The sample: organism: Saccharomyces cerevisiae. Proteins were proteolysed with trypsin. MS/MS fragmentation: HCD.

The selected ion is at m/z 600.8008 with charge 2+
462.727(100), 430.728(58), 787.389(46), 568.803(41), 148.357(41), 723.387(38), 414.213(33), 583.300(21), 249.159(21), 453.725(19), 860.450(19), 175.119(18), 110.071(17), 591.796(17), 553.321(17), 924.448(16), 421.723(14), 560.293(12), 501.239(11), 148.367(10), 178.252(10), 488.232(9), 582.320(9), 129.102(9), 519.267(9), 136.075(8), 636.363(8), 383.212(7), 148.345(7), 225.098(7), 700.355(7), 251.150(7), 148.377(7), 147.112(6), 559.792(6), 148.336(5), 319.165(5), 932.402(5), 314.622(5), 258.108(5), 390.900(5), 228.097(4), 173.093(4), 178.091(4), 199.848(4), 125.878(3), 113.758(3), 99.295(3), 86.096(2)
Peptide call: YLHSM(+15.99)GLAHR
Confidence: firm
Modifications: oxidation on M5
Elemental formula: C52H81N17O14S
Calculated monoisotopic mass: 1199.5870 Da
Cleavages seen: 7 of 9
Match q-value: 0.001
Measured neutral mass: 1199.587 Da
Order taken from the database: G6-L7, A8-H9
Interpreted peaks: imm. L/I = 86.096, imm. H = 110.071, imm. Y = 136.075, y1 = 175.119, internal HS = 225.098, a2 = 249.159, internal LH = 251.150, y3 = 383.212, b3 = 414.213, y8-CH4SO^2 = 430.728, y8-H2O^2 = 453.725, y8^2 = 462.727, b4 = 501.239, y9^2 = 519.267, y5 = 553.321, p-CH4SO^2 = 568.803, p-H2O^2 = 591.796, y6 = 700.355, y7-CH4SO = 723.387, y7 = 787.389, y8-CH4SO = 860.450, y8 = 924.448